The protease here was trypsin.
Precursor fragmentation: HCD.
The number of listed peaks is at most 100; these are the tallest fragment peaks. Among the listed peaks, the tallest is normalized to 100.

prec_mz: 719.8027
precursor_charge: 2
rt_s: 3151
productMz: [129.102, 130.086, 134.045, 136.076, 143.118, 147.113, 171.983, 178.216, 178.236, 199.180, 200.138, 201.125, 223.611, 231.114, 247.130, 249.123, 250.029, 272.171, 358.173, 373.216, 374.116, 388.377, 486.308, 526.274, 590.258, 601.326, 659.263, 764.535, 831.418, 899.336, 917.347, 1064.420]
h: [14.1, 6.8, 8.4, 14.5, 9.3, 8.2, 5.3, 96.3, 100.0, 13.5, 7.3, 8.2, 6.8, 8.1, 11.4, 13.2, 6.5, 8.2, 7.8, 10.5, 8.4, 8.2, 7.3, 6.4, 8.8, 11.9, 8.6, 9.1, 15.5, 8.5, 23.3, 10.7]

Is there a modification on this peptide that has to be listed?
No reportable modification.

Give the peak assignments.
917.347 = b8; 247.130 = y2; 1064.420 = b9; 659.263 = b6; 899.336 = b8-H2O; 134.045 = y1; 358.173 = b3

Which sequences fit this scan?
NKDGEDEEFQID, secure, 99%

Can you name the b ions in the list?
b3, b6, b8 and b9.

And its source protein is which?
Guanine nucleotide-binding protein-like NSN1 (NSN1, Q9M8Z5), residues 559 to 570; it is shared, with other genes numbering 3.

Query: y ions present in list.
y1 and y2.